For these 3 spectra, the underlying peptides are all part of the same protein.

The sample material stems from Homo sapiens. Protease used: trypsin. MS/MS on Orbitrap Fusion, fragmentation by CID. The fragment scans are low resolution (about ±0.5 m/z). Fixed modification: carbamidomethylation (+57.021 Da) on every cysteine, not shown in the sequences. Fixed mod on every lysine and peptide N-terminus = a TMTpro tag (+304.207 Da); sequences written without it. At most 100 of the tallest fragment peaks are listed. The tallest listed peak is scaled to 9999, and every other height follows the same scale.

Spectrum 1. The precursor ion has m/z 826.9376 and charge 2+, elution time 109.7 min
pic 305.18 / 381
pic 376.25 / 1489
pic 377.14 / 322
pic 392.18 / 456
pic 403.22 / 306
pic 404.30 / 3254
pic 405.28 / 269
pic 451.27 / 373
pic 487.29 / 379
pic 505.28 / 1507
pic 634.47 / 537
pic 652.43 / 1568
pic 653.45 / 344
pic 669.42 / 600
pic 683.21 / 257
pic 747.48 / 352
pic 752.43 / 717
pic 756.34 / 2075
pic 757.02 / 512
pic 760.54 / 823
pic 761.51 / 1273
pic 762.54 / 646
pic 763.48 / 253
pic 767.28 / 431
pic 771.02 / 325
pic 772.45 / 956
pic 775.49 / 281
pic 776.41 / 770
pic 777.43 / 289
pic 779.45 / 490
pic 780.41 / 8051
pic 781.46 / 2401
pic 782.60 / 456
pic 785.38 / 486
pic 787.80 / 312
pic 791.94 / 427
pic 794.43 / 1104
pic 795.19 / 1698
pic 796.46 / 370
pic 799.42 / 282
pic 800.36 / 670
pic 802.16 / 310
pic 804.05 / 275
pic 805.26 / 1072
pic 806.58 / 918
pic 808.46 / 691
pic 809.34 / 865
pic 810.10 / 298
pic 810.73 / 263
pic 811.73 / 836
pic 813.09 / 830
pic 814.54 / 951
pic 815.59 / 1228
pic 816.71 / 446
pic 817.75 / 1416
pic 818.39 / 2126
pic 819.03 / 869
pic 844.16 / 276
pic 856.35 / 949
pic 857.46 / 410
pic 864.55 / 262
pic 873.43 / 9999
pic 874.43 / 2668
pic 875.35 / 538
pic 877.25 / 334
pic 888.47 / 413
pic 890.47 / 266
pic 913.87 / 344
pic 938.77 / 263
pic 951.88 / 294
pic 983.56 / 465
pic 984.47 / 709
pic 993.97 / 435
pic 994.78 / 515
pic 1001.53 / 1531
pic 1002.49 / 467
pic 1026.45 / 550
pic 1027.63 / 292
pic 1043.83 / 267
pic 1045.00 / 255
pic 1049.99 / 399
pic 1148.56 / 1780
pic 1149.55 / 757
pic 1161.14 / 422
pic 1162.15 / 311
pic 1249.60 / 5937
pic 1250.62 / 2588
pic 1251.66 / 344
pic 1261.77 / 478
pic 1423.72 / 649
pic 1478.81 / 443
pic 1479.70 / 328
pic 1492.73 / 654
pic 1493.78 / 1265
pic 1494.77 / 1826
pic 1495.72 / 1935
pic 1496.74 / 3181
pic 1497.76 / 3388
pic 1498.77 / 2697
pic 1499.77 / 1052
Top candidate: VTFQPPSSIGCR
Conf.: confident, 99%
Matched peaks: 376.25: a1+ | 392.18: y3+ | 404.30: b1+ | 405.28: b1+ isotope | 505.28: y4+ or b2+ | 634.47: b3-H2O+ | 652.43: b3+ | 653.45: b3+ isotope | 752.43: a4+ | 776.41: y7+ | 777.43: y7+ isotope | 780.41: b4+ | 781.46: b4+ isotope | 817.75: p-H2O++ | 856.35: y8-NH3+ | 857.46: y8-NH3+ isotope | 873.43: y8+ | 874.43: y8+ isotope | 983.56: y9-H2O+ | 984.47: y9-NH3+ | 1001.53: y9+ | 1002.49: y9+ isotope | 1148.56: y10+ | 1149.55: y10+ isotope | 1249.60: y11+ | 1250.62: y11+ isotope | 1261.77: b9+ | 1478.81: b11+ | 1479.70: b11+ isotope

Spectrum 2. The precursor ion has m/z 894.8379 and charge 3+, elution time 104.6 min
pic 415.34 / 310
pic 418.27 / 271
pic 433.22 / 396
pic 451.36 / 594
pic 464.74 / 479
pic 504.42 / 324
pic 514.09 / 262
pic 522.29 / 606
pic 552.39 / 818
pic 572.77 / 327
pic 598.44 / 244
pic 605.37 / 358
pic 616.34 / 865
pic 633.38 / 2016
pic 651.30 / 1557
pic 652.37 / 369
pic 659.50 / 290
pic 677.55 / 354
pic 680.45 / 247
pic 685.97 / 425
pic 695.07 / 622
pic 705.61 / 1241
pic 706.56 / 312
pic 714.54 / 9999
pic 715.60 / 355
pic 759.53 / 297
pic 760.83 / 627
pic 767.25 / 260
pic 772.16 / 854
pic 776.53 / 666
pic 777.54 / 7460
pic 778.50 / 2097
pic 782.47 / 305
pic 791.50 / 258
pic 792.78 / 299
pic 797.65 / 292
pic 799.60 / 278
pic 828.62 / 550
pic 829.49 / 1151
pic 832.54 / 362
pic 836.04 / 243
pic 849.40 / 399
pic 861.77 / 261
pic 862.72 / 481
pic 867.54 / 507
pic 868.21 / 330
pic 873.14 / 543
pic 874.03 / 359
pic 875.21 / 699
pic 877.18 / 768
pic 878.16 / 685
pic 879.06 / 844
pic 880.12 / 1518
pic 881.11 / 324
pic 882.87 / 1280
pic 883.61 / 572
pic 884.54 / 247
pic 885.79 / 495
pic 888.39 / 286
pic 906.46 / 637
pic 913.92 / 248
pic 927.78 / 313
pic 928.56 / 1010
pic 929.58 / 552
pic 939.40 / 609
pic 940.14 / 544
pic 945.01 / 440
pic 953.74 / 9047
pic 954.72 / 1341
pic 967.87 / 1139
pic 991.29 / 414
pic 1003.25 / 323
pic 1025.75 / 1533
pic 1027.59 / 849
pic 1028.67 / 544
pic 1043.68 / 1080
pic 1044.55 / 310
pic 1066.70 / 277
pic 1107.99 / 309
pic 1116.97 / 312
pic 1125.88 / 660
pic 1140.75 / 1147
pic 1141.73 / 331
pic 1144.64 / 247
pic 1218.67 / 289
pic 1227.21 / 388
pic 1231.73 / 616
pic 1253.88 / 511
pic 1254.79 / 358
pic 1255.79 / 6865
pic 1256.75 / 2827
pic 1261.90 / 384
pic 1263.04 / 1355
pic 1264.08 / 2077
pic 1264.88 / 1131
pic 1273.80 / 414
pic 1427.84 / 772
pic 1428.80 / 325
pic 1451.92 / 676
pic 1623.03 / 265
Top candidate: QAEPVVVLDPVSTHEPQTK
Conf.: confident, 99%
Matched peaks: 433.22: b1+ | 451.36: y1+ | 504.42: b2+ | 552.39: y2+ | 605.37: a3+ | 616.34: b3-NH3+ or y8++ | 633.38: b3+ | 680.45: y3+ | 705.61: y10-H2O++ | 714.54: y10++ | 759.53: y4-H2O+ | 772.16: y11++ | 777.54: y4+ | 778.50: y4+ isotope | 828.62: y12++ | 829.49: b5+ | 880.12: b14-H2O++ | 928.56: b6+ | 929.58: b6+ isotope | 953.74: b15++ | 1025.75: y16++ | 1027.59: b7+ | 1028.67: b7+ isotope | 1043.68: y6+ | 1044.55: y6+ isotope | 1140.75: b8+ | 1141.73: b8+ isotope | 1144.64: y7+ | 1231.73: y8+ | 1255.79: b9+ | 1256.75: b9+ isotope | 1427.84: y10+ | 1428.80: y10+ isotope | 1451.92: b11+

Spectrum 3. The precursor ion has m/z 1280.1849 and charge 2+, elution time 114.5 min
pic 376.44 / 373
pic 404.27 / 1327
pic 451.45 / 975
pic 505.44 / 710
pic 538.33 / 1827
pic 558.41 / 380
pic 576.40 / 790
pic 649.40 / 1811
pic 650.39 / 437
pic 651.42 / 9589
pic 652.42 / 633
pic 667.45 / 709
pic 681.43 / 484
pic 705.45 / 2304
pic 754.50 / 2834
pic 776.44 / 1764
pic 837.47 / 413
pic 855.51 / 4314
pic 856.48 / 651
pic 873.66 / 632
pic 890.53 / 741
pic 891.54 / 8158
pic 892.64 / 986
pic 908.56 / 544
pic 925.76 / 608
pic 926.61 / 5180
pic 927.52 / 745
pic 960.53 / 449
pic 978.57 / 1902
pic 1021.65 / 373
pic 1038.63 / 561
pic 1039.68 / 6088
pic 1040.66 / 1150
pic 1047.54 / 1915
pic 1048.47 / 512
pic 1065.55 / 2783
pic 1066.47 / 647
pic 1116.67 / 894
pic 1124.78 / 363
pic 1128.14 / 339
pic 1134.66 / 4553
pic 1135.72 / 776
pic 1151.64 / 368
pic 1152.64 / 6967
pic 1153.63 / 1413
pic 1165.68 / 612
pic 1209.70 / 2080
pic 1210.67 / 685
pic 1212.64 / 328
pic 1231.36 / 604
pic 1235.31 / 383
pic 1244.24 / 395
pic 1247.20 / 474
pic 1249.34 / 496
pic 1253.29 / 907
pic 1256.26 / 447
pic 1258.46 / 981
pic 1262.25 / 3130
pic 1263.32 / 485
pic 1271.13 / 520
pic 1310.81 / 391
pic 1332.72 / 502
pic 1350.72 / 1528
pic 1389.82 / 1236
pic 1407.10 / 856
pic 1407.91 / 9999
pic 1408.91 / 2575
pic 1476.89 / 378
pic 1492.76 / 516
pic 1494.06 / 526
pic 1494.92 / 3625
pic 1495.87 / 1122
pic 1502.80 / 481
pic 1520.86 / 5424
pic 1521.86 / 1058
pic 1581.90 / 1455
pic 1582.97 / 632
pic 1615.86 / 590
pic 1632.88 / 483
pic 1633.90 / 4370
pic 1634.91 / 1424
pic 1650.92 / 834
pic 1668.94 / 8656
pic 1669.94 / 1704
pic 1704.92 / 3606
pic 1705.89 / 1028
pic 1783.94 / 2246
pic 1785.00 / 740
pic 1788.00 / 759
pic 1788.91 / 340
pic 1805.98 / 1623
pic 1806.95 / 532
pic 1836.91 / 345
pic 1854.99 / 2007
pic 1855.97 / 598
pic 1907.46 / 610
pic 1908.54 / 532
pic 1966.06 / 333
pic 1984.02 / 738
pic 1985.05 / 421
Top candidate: VTAEADSSSPTGILATSESK
Conf.: confident, 99%
Matched peaks: 376.44: a1+ | 404.27: b1+ | 451.45: y1+ | 505.44: b2+ | 538.33: y2+ | 558.41: b3-H2O+ | 576.40: b3+ | 649.40: y3-H2O+ | 667.45: y3+ | 705.45: b4+ | 754.50: y4+ | 776.44: b5+ | 837.47: y5-H2O+ | 855.51: y5+ | 856.48: y5+ isotope | 891.54: b6+ | 908.56: y6-H2O+ | 926.61: y6+ | 927.52: y6+ isotope | 960.53: b7-H2O+ | 978.57: b7+ | 1021.65: y7-H2O+ | 1039.68: y7+ | 1040.66: y7+ isotope | 1047.54: b8-H2O+ | 1048.47: b8-H2O+ isotope | 1065.55: b8+ | 1066.47: b8+ isotope | 1134.66: b9-H2O+ or y8-H2O+ | 1152.64: b9+ or y8+ | 1209.70: y9+ | 1210.67: y9+ isotope | 1310.81: y10+ | 1332.72: b11-H2O+ | 1350.72: b11+ | 1389.82: y11-H2O+ | 1407.91: y11+ | 1408.91: y11+ isotope | 1476.89: y12-H2O+ | 1494.92: y12+ | 1495.87: y12+ isotope | 1502.80: b13-H2O+ | 1520.86: b13+ | 1521.86: b13+ isotope | 1581.90: y13+ | 1582.97: y13+ isotope | 1615.86: b14-H2O+ | 1633.90: b14+ | 1634.91: b14+ isotope | 1650.92: y14-H2O+ | 1668.94: y14+ | 1669.94: y14+ isotope | 1704.92: b15+ | 1705.89: b15+ isotope | 1783.94: y15+ | 1785.00: y15+ isotope | 1788.00: b16-H2O+ | 1788.91: b16-H2O+ isotope | 1805.98: b16+ | 1806.95: b16+ isotope | 1836.91: y16-H2O+ | 1854.99: y16+ | 1855.97: y16+ isotope | 1966.06: y17-H2O+ | 1984.02: y17+ | 1985.05: y17+ isotope

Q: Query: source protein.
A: Shootin-1 (SHTN1, A0MZ66).

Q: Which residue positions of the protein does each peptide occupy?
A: VTAEADSSSPTGILATSESK (486-505), VTFQPPSSIGCR (555-566), QAEPVVVLDPVSTHEPQTK (575-593).

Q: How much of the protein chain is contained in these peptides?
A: 51 of 631 residues (8%).